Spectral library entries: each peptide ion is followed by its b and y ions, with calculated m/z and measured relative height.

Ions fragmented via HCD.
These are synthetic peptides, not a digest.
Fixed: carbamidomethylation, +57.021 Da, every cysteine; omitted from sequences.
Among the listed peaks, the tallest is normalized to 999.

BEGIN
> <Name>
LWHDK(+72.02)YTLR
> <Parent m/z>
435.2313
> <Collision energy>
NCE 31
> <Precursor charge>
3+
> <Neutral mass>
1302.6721
Product m/z, height, Ion
175.119, 762, y1
195.129, 62, y3^2
288.203, 302, y2
376.690, 57, b5^2
376.719, 7, y5^2
389.251, 767, y3
437.230, 109, b3
458.222, 42, b6^2
502.762, 999, y7^2
508.745, 4, b7^2
552.257, 135, b4
552.314, 490, y4
595.801, 861, y8^2
752.373, 161, b5
752.430, 188, y5
867.457, 695, y6
915.436, 18, b6
1004.516, 140, y7
1016.484, 11, b7
END

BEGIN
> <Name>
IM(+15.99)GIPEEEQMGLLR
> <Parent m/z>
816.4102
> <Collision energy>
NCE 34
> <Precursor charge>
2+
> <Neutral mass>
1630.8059
Product m/z, height, Ion
175.119, 72, y1
261.127, 281, b2
288.203, 19, y2
318.148, 435, b3
401.287, 5, y3
431.232, 63, b4
458.309, 17, y4
589.349, 18, y5
601.298, 31, y10^2
717.408, 48, y6
846.450, 52, y7
975.493, 66, y8
1104.535, 31, y9
1201.588, 999, y10
1314.672, 11, y11
1371.694, 115, y12
END

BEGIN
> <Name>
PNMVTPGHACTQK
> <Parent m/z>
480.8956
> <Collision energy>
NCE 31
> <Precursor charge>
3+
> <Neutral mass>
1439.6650
Product m/z, height, Ion
138.089, 34, y2^2
147.113, 440, y1
212.103, 805, b2
268.628, 11, y4^2
275.171, 44, y2
343.143, 269, b3
372.677, 277, y6^2
376.219, 64, y3
401.187, 98, y7^2
417.700, 76, b8^2
442.212, 94, b4
449.714, 999, y8^2
453.219, 71, b9^2
500.237, 538, y9^2
533.234, 38, b10^2
536.250, 150, y4
543.260, 71, b5
549.772, 76, y10^2
583.758, 19, b11^2
607.287, 489, y5
615.292, 120, y11^2
640.312, 5, b6
647.787, 12, b12^2
672.313, 174, y12^2
697.334, 45, b7
744.346, 65, y6
801.367, 141, y7
898.420, 617, y8
905.430, 9, b9
999.468, 285, y9
1098.536, 72, y10
1166.508, 6, b11
END